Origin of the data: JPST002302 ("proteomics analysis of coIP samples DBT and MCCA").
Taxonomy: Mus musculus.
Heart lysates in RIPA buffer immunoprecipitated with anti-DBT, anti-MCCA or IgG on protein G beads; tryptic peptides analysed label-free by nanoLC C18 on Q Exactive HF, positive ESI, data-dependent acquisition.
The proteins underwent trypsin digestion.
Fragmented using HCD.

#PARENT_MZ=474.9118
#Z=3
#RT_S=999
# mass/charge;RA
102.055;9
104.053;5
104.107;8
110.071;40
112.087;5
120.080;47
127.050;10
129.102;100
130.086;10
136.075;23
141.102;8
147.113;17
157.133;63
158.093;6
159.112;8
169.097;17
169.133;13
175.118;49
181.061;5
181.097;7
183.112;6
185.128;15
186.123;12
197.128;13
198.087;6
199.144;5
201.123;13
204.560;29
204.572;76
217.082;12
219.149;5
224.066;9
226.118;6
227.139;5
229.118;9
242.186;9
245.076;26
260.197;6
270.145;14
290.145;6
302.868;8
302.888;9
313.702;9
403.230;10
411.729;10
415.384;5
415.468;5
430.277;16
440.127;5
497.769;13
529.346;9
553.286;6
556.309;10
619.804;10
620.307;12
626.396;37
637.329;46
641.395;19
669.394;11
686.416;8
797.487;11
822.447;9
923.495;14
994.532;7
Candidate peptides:
1. ALDEATK[Carbamidomethyl]YALDR, fairly high
Mods: carbamidomethylation on K7
Chemical formula: C61H99N17O22
Calculated mass: 1421.7151 Da
Backbone bonds with an ion: 8 of 11
Protein's organism: Mus musculus
Order not fixed by the main ion series: A1-L2, D3-E4, Y8-A9
Annotation: y1 (175.118), y2 (290.145), y3 (403.230), y5 (637.329), y6 (822.447), y6(2+) (411.729), y7 (923.495), y8 (994.532), y8(2+) (497.769), y10(2+) (619.804), b2 (185.128), y1-NH3 (158.093), y5-NH3 (620.307), y9-H2O(2+) (553.286), a2 (157.133), imm. E (102.055), imm. R-NH3 (112.087), imm. Y (136.075)